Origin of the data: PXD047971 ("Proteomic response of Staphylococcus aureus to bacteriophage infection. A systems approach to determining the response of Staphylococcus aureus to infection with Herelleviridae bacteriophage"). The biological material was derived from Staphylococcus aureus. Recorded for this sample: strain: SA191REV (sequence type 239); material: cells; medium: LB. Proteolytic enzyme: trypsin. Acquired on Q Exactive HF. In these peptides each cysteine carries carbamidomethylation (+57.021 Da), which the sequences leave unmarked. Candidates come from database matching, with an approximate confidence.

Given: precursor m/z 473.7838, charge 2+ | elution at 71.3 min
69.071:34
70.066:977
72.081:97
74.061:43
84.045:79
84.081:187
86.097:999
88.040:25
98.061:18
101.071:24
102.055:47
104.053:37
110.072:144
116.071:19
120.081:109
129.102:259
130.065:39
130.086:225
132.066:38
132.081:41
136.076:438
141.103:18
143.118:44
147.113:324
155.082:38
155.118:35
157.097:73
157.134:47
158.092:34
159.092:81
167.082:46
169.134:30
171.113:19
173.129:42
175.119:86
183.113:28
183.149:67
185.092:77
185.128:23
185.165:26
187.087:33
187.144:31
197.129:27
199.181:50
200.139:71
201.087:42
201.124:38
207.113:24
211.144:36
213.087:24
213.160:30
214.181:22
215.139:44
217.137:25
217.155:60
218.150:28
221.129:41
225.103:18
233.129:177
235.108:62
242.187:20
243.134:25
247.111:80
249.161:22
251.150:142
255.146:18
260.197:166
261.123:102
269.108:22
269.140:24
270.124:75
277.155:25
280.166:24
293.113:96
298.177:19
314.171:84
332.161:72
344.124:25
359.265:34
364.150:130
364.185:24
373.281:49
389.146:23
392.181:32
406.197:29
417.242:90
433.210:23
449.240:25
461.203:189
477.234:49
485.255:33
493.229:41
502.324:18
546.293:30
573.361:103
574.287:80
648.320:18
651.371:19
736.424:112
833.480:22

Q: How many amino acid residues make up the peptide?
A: 8 residues in total.

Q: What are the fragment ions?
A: y1 at 147.113, y2 at 260.197, y3 at 373.281, y4 at 502.324, y5 at 573.361, y6 at 736.424, y7 at 833.480, y7^2 at 417.242, b2 at 211.144, b5 at 574.287, y1-18 at 129.102, y1-17 at 130.086, y2-18 at 242.187, a2 at 183.149, a5 at 546.293, internal AE at 201.087, internal YA-28 at 207.113, internal EI-28 at 215.139, internal PY-28 at 233.129, internal YA at 235.108, internal EI at 243.134, internal PY at 261.123, internal AEI at 314.171, internal PYA at 332.161, internal YAE at 364.150, internal PYAE at 461.203, internal YAEI at 477.234, Imm-P at 70.066, Imm-E-18 at 84.045, Imm-K-17 at 84.081, Imm-L/I at 86.097, Imm-E at 102.055, Imm-Y at 136.076

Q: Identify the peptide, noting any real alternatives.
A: LPYAEIIK (prob. 99%)

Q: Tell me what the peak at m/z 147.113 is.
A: m/z 147.113 is due to y1, that is, the last residue (K), charge 1+.

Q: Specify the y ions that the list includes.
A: y1, y2, y3, y4, y5, y6 and y7.